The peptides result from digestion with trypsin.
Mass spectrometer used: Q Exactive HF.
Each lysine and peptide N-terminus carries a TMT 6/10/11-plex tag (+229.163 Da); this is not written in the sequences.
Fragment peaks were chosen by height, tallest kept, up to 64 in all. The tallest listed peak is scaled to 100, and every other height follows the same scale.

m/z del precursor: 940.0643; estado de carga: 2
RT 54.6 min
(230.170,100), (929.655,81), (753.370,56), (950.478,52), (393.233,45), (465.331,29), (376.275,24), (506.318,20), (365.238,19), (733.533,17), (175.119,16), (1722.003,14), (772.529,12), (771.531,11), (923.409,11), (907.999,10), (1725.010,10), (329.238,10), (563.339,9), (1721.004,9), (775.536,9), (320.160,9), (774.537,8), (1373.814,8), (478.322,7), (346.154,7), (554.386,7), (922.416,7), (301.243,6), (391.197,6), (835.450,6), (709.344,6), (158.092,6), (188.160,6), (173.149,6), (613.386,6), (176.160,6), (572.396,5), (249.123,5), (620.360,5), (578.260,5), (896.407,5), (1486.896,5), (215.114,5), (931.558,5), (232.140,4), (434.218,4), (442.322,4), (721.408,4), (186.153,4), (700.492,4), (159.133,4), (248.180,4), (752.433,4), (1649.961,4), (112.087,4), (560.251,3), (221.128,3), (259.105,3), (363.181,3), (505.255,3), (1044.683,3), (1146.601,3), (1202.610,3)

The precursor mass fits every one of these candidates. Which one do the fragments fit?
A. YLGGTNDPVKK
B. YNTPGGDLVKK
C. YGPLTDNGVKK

The answer is A. b and y ion matches: 15 for A, 6 for B and 6 for C.

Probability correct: 99%
Fragment assignments: whole tag at 230.170, a1 at 365.238, y1 at 376.275, b1 at 393.233, a2 at 478.322, b2 at 506.318, internal PVK at 554.386, b3 at 563.339, b4 at 620.360, b5 at 721.408, y2 at 733.533, b10^2 at 752.433, b6 at 835.450, y4 at 929.655, precursor-NH3^2 at 931.558, b7 at 950.478, y5 at 1044.683, b9 at 1146.601, y9 at 1373.814, y10 at 1486.896